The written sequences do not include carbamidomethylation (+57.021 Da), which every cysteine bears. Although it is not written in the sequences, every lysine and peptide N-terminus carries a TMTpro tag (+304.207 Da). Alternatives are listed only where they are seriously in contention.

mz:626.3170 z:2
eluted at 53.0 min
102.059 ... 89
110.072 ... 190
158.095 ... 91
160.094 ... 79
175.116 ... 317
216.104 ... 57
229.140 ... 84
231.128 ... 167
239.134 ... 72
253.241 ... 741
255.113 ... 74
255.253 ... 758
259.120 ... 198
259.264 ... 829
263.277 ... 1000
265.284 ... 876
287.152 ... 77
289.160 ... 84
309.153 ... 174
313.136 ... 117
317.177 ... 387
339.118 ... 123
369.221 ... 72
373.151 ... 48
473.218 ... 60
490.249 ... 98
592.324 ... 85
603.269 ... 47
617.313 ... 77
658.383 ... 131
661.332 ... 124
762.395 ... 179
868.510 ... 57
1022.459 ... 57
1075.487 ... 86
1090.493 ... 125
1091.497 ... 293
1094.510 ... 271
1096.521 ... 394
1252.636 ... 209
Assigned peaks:
175.116 y(1)
490.249 y(3)
762.395 b(4)
158.095 y(1)-NH3
473.218 y(3)-NH3
617.313 p-H2O^2+
Top candidate: EQAEWER, strong
Theoretical neutral mass: 1250.6216 Da; Mass error: -1.7 ppm; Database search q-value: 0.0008; Precursor neutral mass: 1250.619 Da; Order not fixed by the main ion series: E1-E4, W5-E6

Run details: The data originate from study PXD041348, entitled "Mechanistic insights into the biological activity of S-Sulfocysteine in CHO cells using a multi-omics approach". Species of origin: Cricetulus griseus. The sample: run type: fraction series; strain: CHO-K1 GS; material: cells; extract: tryptic peptides, high pH reversed-phase fraction; fraction: fraction 1. The digestion used trypsin. What were the spectra measured on? timsTOF Pro.